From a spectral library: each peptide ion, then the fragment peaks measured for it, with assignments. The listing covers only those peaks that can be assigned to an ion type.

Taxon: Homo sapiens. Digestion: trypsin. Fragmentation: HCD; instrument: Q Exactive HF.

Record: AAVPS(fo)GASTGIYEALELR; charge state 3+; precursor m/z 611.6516
136.076 (84) <immonium Y>
143.082 (24) <b2>
143.118 (3) <internal-AV-CO>
157.134 (3) <internal-AL-CO>
158.092 (6) <y1-NH3>
169.134 (2) <internal-VP-CO>
171.113 (3) <internal-AV>
175.119 (23) <y1>
185.092 (3) <internal-PS(fo)-CO>
185.128 (3) <internal-AL>
197.128 (20) <internal-VP>
213.087 (7) <internal-PS(fo)>
215.139 (1) <internal-LE-CO>
242.150 (20) <b3>
243.133 (3) <internal-LE>
265.118 (16) <internal-YE-CO>
270.107 (11) <internal-PS(fo)G>
271.176 (8) <y2-NH3>
288.203 (46) <y2>
293.113 (23) <internal-YE>
314.169 (2) <internal-EAL>
334.176 (3) <internal-GIY>
341.146 (29) <internal-PS(fo)GA>
364.152 (10) <internal-YEA>
399.235 (2) <y3-H2O>
417.244 (28) <y3>
428.175 (10) <internal-PS(fo)GAS>
530.329 (39) <y4>
601.366 (97) <y5>
651.313 (2) <b8-H2O>
653.331 (2) <y12-NH3(2+)>
712.400 (10) <y6-H2O>
730.409 (78) <y6>
770.372 (2) <b9>
796.405 (7) <y15(2+)>
809.381 (7) <b10-H2O>
827.393 (10) <b10>
893.471 (100) <y7>
940.469 (8) <b11>
1006.555 (9) <y8>
1063.583 (25) <y9>
1164.618 (16) <y10>
1251.660 (15) <y11>
1252.662 (15) <y11 13C>
1379.717 (3) <y13>
1476.730 (2) <y14-H2O>
1494.741 (8) <y14>
Certainty: good, 90%

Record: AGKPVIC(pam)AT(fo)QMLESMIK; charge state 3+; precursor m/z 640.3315
147.112 (39) <y1>
169.097 (7) <b4-NH3(2+)>
169.133 (26) <internal-PV-CO>
173.092 (6) <internal-AT(fo)-CO>
186.124 (18) <internal-GK>
197.128 (28) <internal-PV>
201.086 (14) <internal-AT(fo)>
215.138 (8) <internal-LE-CO>
217.136 (17) <internal-ML-CO>
218.094 (4) <internal-C(pam)A-CO>
219.079 (5) <internal-SM>
243.135 (7) <internal-LE>
245.132 (5) <internal-ML>
246.090 (15) <internal-C(pam)A>
257.160 (14) <b3>
260.143 (4) <internal-IC(pam)-CO>
260.196 (19) <y2>
283.177 (4) <internal-GKP>
288.135 (7) <internal-IC(pam)>
310.211 (23) <internal-PVI>
330.110 (5) <internal-ESM-H2O>
330.165 (7) <internal-LES>
348.121 (6) <internal-ESM>
375.132 (8) <internal-C(pam)AT(fo)>
382.242 (5) <internal-GKPV>
391.238 (7) <y3>
453.281 (31) <b5>
461.206 (17) <internal-MLES>
478.270 (47) <y4>
538.371 (6) <a6>
566.366 (100) <b6>
589.304 (17) <y5-H2O>
607.311 (56) <y5>
720.394 (98) <y6>
722.394 (6) <b7-H2O>
740.408 (21) <b7>
811.448 (19) <b8>
851.434 (86) <y7>
940.494 (7) <b9>
962.459 (28) <y8-NH3>
979.495 (24) <y8>
1068.545 (17) <b10>
1090.531 (31) <y9-H2O>
1179.563 (17) <y10>
Certainty: good, 90%